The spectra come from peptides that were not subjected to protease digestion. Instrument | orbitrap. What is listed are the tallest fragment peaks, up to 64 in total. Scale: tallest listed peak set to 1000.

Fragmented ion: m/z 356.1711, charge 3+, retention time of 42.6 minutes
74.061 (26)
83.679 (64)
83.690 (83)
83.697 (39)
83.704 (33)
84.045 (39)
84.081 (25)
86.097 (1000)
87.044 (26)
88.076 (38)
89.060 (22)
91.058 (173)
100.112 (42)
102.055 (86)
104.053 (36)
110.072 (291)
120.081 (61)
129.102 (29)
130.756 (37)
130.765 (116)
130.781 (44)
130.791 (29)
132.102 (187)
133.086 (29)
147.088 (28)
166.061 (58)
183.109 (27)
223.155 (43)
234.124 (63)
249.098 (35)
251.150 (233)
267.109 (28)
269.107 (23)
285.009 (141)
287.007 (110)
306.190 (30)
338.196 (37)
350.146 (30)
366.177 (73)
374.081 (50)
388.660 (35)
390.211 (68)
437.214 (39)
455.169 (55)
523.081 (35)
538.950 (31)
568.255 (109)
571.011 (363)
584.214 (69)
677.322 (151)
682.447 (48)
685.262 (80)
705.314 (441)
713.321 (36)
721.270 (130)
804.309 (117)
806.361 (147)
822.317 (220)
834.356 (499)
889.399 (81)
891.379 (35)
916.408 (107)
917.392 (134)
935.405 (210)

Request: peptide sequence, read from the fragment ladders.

Neutral mass 1065.491 Da (precursor m/z 356.1711, 3+).

Start at 1.007 (a proton) and follow the b series from the N-terminus:
b2 251.150: +250.143 = maybe H + L/I; order not shown
b3 366.177: +115.027 = D
b4 437.214: +71.037 = A
b5 568.255: +131.041 = M
b6 705.314: +137.059 = H
b7 834.356: +129.042 = E
b8 935.405: +101.049 = T
From: last b ion; to: whole peptide (MH+ - H2O); difference: 113.08 = L/I

So far the sequence reads [gap 250.143]DAMHETL, with masses in place of the unread parts. Read L as L or I.

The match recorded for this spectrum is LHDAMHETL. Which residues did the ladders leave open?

250.143 = LH (calculated 250.143)
Calculated mass 1065.491 Da; observed 1065.491 Da.

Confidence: confident
Marked peaks:
imm(T) 74.061
imm(E-H2O) 84.045
imm(L/I) 86.097
imm(E) 102.055
imm(M) 104.053
imm(H) 110.072
y1 132.102
a2 223.155
int(HE-H2O) 249.098
b2 251.150
int(HE) 267.109
int(MH) 269.107
b3 366.177
b4 437.214
int(HDAM) 455.169
b5 568.255
a6 677.322
b6 705.314
a7 806.361
b7 834.356
b8-H2O 917.392
b8 935.405